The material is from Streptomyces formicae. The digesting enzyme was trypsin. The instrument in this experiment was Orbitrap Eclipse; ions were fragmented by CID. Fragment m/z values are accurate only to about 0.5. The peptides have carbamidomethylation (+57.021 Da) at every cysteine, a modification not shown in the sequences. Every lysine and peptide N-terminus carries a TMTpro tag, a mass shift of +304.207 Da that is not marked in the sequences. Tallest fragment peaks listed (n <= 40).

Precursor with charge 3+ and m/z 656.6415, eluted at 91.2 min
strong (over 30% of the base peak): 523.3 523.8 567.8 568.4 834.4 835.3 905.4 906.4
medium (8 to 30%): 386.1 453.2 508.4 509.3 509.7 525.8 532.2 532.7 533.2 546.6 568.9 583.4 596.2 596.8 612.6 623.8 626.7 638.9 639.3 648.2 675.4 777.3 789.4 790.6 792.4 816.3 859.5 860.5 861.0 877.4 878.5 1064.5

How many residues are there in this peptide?
Length: 14 residues.

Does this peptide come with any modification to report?
No reportable modification.

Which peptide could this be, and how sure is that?
1. AWLDSWAGEDFHTE (0.99)

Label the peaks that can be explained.
  567.8 b7²⁺
  834.4 y7
  835.3 y7+i
  905.4 y8
  596.2 b8²⁺
  533.2 y4
  816.3 y7-H2O
  860.5 b12²⁺
  648.2 y5
  790.6 b4
  877.4 b5
  386.1 y3
  675.4 b3
  859.5 b5-H2O
  453.2 y8²⁺
  777.3 y6
  878.5 b5+i

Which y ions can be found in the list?
y3, y4, y5, y6, y7 and y8.